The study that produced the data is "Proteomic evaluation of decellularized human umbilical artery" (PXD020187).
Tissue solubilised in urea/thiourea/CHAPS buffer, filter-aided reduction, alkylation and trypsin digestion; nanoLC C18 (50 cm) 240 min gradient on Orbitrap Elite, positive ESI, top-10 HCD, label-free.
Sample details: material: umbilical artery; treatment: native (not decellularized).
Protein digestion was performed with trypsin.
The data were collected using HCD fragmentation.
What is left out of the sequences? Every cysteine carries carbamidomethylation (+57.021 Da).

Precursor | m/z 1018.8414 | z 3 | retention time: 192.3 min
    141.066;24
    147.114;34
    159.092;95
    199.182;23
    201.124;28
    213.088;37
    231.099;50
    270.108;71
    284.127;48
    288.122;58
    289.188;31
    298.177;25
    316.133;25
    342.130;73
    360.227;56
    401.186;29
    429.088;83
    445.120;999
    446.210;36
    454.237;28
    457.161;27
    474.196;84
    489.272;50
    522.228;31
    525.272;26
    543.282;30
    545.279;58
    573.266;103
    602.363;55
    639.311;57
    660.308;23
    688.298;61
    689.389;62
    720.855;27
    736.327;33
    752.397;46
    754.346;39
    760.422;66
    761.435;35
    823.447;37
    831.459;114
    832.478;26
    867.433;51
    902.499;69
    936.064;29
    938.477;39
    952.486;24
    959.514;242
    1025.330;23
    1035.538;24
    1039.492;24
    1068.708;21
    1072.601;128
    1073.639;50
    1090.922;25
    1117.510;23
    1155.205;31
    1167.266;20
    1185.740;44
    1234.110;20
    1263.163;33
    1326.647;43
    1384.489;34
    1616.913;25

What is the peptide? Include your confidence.
GTEWVDPEDPTVIAETELLGAAASIEAAAK 99%

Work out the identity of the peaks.
959.514 -> y11, 1072.601 -> y12, 831.459 -> y9, 573.266 -> b5, 159.092 -> W immonium, 474.196 -> b4, 342.130 -> internal DPE, 270.108 -> b3-H2O, 902.499 -> y10, 760.422 -> y8, 689.389 -> y7, 688.298 -> b6, 288.122 -> b3, 360.227 -> y4, 602.363 -> y6, 489.272 -> y5, 147.114 -> y1, 289.188 -> y3, 401.186 -> internal WVD, 201.124 -> y2-NH3, 457.161 -> internal DPED, 298.177 -> internal PTV, 141.066 -> b2-H2O